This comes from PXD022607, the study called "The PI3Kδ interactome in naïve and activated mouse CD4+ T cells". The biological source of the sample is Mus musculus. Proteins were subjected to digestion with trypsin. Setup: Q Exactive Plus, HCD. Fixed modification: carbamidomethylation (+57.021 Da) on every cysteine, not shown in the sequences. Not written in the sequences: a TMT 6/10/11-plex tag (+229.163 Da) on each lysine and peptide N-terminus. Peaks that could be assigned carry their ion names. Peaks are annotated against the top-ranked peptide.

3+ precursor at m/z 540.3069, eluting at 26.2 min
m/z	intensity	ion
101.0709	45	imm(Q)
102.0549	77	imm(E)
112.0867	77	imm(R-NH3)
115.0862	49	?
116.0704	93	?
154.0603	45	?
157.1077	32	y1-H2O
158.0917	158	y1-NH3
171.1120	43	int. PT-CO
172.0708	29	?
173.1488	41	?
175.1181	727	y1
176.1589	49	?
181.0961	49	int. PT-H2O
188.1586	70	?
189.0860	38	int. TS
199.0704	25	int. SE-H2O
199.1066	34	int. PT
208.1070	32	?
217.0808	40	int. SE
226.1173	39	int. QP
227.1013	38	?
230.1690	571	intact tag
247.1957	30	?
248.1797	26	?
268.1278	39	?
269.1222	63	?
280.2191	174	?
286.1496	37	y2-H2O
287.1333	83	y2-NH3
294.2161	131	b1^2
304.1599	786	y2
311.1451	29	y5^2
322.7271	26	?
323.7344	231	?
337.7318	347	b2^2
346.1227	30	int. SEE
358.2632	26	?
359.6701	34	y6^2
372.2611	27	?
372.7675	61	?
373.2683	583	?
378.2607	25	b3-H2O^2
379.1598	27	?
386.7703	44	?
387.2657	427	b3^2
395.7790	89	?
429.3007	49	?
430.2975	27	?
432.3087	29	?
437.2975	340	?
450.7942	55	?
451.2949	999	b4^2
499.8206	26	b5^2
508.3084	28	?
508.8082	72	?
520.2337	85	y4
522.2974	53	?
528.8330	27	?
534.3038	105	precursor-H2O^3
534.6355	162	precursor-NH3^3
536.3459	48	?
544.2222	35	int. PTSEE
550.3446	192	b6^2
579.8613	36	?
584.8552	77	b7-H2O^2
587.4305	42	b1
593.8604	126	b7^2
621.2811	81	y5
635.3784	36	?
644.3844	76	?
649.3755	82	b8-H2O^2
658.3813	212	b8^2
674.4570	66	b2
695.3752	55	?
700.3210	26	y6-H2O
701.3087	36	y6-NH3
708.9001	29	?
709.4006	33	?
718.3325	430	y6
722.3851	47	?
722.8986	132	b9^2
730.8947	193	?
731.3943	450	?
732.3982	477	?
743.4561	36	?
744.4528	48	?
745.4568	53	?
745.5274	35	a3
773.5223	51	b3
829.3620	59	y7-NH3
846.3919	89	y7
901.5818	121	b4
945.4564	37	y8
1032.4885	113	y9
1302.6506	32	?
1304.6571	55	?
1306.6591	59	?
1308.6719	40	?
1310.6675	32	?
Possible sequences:
1) KSVQPTSEER [0.99]
Molecular formula: C63[13C]8H121N17[15N]2O23
Calculated monoisotopic mass: 1617.9092 Da
Intensity explained: 62%
Bonds covered: 9 of 9
From protein: Septin-9 (Septin9, Q80UG5)
Residues: 324-333
Organism: Mus musculus
Measured neutral mass: 1617.899 Da
Order taken from the database: none